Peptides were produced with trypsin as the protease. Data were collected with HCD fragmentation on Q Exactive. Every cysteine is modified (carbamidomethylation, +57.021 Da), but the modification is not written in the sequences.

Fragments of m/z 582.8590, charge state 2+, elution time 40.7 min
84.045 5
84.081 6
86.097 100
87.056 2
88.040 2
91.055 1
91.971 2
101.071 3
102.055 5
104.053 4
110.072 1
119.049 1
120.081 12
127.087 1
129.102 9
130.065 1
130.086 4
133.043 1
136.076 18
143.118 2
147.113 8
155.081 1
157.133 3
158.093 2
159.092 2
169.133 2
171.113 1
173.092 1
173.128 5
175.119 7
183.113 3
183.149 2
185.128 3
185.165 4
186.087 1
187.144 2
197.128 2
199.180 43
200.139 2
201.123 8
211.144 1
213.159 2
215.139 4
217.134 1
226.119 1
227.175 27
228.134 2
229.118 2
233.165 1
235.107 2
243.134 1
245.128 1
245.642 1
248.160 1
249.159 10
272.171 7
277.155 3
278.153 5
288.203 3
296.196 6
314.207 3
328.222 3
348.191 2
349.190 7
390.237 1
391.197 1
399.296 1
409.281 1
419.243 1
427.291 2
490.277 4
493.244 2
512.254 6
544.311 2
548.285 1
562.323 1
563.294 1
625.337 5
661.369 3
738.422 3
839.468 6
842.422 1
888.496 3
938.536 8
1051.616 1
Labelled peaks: {"147.113": "y1", "278.153": "y2", "349.190": "y3", "512.254": "y4", "625.337": "y5", "738.422": "y6", "839.468": "y7", "938.536": "y8", "1051.616": "y9", "227.175": "b2", "427.291": "b4", "129.102": "y1-H2O", "130.086": "y1-NH3", "409.281": "b4-H2O", "199.180": "a2", "399.296": "a4", "173.128": "VT-CO internal", "183.113": "VT-H2O internal", "185.165": "LV-CO internal", "187.144": "TL-CO internal", "197.128": "TL-H2O internal", "201.123": "VT internal", "213.159": "LV internal", "215.139": "TL internal", "235.107": "YA internal", "249.159": "LY-CO internal", "277.155": "LY internal", "296.196": "LVT-H2O internal", "314.207": "LVT internal", "328.222": "TLL internal", "348.191": "LYA internal", "390.237": "LLY internal", "84.081": "imm K-NH3", "86.097": "imm L/I", "104.053": "imm M", "136.076": "imm Y"}
Leading candidate: ILVTLLYAMK - firm
Elemental formula: C56H97N11O13S; Theoretical neutral mass: 1163.6988 Da; Share of listed intensity explained: 75%; Backbone bonds with an ion: 9 of 9; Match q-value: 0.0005; Order not shown by the fragments: none